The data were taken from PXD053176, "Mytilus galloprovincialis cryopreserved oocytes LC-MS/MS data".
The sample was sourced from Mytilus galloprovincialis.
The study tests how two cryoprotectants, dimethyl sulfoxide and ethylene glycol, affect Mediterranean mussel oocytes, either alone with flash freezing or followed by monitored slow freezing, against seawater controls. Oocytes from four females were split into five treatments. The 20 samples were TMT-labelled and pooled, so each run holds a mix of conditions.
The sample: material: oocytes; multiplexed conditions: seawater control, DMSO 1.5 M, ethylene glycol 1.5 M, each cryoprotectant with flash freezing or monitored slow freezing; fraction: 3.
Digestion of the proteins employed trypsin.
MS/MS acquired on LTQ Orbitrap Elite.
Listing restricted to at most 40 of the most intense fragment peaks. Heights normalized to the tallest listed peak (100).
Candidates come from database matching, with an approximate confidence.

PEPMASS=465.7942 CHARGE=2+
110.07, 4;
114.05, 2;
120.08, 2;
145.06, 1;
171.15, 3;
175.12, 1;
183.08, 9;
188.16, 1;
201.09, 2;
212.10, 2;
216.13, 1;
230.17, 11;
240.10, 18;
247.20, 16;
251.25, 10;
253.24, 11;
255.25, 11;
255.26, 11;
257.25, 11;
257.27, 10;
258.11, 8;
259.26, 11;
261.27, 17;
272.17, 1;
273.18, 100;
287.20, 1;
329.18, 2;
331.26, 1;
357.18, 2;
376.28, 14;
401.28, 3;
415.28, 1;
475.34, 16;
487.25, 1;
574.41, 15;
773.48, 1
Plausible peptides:
  (ac)-ASGVVVK(tmt) | confident, 99%
PTMs: acetylation on the N-terminus and a TMT 6/10/11-plex tag on K7
Molecular formula: C39[13C]4H76N9[15N]O12
Theoretical neutral mass: 929.5749 Da
Share of listed intensity explained: 30%
Bonds covered: 6 of 6
Protein's organism: Mytilus galloprovincialis
Matched peaks:
y(1) 376.28
y(2) 475.34
y(3) 574.41
b(1) 114.05
b(2) 201.09
b(3) 258.11
b(4) 357.18
b(2)-H2O 183.08
b(3)-H2O 240.10
a(4) 329.18
cleaved tag 230.17